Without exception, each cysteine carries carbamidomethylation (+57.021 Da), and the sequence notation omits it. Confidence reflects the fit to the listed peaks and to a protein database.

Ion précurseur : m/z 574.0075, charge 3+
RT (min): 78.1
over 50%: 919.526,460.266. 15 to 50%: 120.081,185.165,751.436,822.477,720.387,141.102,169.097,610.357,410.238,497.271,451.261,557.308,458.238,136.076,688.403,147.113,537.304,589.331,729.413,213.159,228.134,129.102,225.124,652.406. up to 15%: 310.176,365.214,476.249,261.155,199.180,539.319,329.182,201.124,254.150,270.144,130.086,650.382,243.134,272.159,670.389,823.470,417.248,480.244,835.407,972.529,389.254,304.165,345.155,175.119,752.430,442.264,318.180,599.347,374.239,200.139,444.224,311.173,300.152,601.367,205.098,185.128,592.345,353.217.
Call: LVGFISAIPATLNIYK
Match confidence: firm
Competing matches: none
Chemical formula: C83H134N18O21; Calculated monoisotopic mass: 1718.9971 Da; Matched intensity: 69%; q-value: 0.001; Taxon: Psylliodes chrysocephalus
Fragment annotation:
* 120.08 = imm F
* 129.10 = y1-H2O
* 130.09 = y1-NH3
* 136.08 = imm Y
* 141.10 = internal PA-CO
* 147.11 = y1
* 169.10 = internal PA
* 185.13 = internal AI
* 185.17 = a2
* 200.14 = internal LN-CO
* 201.12 = internal IS
* 205.10 = internal GF
* 213.16 = b2
* 228.13 = internal LN
* 254.15 = internal ISA-H2O
* 270.14 = internal PAT
* 272.16 = internal ISA
* 304.17 = internal VGF
* 310.18 = y2
* 311.17 = internal TLN-H2O
* 318.18 = internal GFI
* 329.18 = internal TLN
* 353.22 = internal AIPA
* 389.25 = a4
* 417.25 = b4
* 442.26 = internal TLNI
* 451.26 = y8-H2O++
* 460.27 = y8++
* 497.27 = internal PATLN
* 537.30 = y4
* 610.36 = internal PATLNI
* 650.38 = y5
* 670.39 = b7-H2O
* 688.40 = b7
* 751.44 = y6
* 822.48 = y7
* 919.53 = y8
Probably mixed in: LPVTQLVEELNIINK [z=3] - y2 261.16, y3 374.24, b5 539.32, y5 601.37, b6 652.41

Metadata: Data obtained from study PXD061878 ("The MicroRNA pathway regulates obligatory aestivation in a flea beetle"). Species of origin: Psylliodes chrysocephalus. Conditions of this sample: material: whole body, adult females (pool of 4). Digestion was done with trypsin. MS instrument: Q Exactive | fragmentation: HCD.